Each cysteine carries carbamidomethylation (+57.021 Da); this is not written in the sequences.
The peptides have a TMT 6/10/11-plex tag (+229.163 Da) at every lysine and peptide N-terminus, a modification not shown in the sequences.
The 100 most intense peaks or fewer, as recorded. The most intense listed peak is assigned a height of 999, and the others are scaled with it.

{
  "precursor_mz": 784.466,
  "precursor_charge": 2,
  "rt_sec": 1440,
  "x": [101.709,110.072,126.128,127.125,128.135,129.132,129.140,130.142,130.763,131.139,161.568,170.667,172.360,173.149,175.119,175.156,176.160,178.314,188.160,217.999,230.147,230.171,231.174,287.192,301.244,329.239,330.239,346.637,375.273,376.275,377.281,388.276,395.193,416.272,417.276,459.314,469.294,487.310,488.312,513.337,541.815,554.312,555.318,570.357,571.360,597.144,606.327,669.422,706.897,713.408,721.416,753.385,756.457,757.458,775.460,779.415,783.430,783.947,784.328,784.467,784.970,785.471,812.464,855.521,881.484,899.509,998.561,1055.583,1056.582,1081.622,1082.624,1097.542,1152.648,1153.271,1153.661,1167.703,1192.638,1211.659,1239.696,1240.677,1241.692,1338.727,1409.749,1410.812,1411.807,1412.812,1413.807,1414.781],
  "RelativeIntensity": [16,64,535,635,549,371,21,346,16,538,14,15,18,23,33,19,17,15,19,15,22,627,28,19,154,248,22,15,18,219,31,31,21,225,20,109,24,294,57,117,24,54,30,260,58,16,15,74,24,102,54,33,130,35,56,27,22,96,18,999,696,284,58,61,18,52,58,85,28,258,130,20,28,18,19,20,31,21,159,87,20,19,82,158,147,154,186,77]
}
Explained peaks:
precursor^2: 784.47
precursor^2 M+1: 784.97
tag reporter: 127.13
intact tag: 230.17
tag reporter: 128.14
tag reporter: 131.14
tag reporter: 126.13
tag reporter: 129.13
tag reporter: 130.14
b3: 487.31
precursor^2 M+2: 785.47
y3: 570.36
y8: 1081.62
b1: 329.24
b2: 416.27
y1: 376.28
y10: 1239.70
a1: 301.24
y5: 756.46
y8 M+1: 1082.62
y2: 513.34
a3: 459.31
b5: 713.41
b9: 1055.58
y4: 669.42
imm. H: 110.07
y6: 855.52
b6: 812.46
b8: 998.56
y3 M+1: 571.36
b3 M+1: 488.31
precursor-H2O^2: 775.46
b7: 899.51
y5 M+1: 757.46
a2: 388.28
y1 M+1: 377.28
b10: 1192.64
y9: 1152.65
intact tag M+1: 231.17
b9 M+1: 1056.58
b3-H2O: 469.29
b1 M+1: 330.24
tag reporter: 129.14
b2 M+1: 417.28
y9 M+1: 1153.66
b7-H2O: 881.48
Possible peptides:
* VSAPEVSVGHK (secure, 99%)
Modified residues: only the fixed ones | Molecular formula: C64[13C]8H120N16[15N]2O20 | Calculated mass: 1566.9135 Da | Share of listed intensity explained: 84% | Backbone bonds with an ion: 9 of 10 | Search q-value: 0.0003 | Neutral mass: 1566.917 Da | Order not fixed by the main ion series: P4-E5

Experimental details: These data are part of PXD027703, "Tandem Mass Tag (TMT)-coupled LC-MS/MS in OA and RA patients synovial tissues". organism=Homo sapiens. For digestion, trypsin was used. Fragmentation was carried out by HCD, with Q Exactive as the instrument.